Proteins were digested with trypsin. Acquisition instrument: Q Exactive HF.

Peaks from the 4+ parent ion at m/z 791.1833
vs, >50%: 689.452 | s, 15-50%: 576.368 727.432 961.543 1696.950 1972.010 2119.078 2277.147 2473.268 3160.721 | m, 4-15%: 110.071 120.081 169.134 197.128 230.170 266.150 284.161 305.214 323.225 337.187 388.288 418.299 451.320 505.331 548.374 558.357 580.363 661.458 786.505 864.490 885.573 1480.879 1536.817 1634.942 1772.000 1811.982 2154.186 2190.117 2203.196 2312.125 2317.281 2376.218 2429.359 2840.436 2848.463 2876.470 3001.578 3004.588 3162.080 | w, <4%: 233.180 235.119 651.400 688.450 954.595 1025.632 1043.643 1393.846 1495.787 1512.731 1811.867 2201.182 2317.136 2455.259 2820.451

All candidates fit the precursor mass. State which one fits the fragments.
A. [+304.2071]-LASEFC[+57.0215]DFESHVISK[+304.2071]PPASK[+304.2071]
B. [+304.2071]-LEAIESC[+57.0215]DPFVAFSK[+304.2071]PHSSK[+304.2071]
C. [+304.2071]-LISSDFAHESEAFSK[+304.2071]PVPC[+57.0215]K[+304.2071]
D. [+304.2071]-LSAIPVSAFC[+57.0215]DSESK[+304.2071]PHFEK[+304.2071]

Candidate D.

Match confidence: 99%
Matched peaks: 451.320 y(1), 580.363 y(2), 727.432 y(3), 864.490 y(4), 961.543 y(5), 1393.846 y(6), 1480.879 y(7), 1696.950 y(9), 1811.982 y(10), 1972.010 y(11), 2119.078 y(12), 2190.117 y(13), 2277.147 y(14), 2376.218 y(15), 2473.268 y(16), 418.299 b(1), 505.331 b(2), 576.368 b(3), 689.452 b(4), 786.505 b(5), 885.573 b(6), 1043.643 b(8), 2201.182 b(15), 2455.259 y(16)-18, 558.357 b(3)-18, 954.595 b(7)-18, 1025.632 b(8)-18, 548.374 a(3), 661.458 a(4), 169.134 PV-28 internal, 197.128 PV internal, 235.119 PH internal, 266.150 PVS-18 internal, 284.161 PVS internal, 110.071 immonium H, 120.081 immonium F, 305.214 whole tag